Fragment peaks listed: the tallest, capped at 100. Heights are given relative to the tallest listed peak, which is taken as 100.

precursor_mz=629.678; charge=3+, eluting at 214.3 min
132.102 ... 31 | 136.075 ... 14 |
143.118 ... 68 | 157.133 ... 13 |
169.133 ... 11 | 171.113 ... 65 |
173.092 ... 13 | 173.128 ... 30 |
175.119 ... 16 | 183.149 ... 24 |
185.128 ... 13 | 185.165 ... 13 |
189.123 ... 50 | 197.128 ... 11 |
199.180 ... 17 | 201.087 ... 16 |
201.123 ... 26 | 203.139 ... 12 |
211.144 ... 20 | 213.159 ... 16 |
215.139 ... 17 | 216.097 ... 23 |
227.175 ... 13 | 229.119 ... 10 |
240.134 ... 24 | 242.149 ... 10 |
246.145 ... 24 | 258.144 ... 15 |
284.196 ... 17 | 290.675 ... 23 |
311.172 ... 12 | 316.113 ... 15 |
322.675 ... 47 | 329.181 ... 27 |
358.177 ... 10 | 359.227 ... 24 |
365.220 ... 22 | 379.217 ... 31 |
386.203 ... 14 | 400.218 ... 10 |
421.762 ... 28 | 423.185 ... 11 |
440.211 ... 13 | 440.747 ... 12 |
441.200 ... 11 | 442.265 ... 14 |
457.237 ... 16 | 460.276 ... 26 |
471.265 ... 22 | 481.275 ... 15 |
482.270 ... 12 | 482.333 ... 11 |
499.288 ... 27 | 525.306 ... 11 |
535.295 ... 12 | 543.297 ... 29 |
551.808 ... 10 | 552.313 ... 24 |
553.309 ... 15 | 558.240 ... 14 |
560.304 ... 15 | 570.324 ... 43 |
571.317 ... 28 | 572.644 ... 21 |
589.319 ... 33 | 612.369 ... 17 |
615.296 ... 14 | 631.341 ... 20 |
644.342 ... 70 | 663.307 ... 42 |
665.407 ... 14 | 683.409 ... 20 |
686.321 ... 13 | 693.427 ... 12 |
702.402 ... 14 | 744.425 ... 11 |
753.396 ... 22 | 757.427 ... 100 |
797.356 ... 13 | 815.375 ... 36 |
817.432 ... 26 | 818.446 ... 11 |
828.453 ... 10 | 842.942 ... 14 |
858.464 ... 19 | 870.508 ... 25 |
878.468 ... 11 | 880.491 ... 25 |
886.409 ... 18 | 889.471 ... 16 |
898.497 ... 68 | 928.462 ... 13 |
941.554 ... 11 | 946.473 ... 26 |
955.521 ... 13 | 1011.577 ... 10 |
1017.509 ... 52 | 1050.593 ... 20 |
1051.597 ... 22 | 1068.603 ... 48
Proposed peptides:
1) TGKPLM(+15.99)IIAEDIEKEAL (70%)
2) TGKP(+15.99)LMIIAEDIEKEAL (25%)
The fragments leave the site open.
Observed mass: 1886.012 Da
Explained peaks (top candidate):
132.10 y1
185.13 y2-H2O
203.14 y2
311.17 internal KEA-H2O
316.11 internal AED
322.68 b6^2
329.18 internal KEA
358.18 internal PLM(+15.99)
379.22 b7^2
442.27 y4-H2O
460.28 y4
471.27 internal PLM(+15.99)I
589.32 y5
644.34 b6
693.43 b7-CH4SO
702.40 y6
757.43 b7
817.43 y7
842.94 b15^2
870.51 b8
878.47 b16^2
928.46 y8-H2O
941.55 b9
946.47 y8
1017.51 y9

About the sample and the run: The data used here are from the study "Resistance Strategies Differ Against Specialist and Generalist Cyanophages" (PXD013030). Sample conditions: organism: Synechococcus; treatment: cyanophage infection. The digesting enzyme was trypsin. The measurements used Q Exactive as the mass spectrometer and HCD for fragmentation.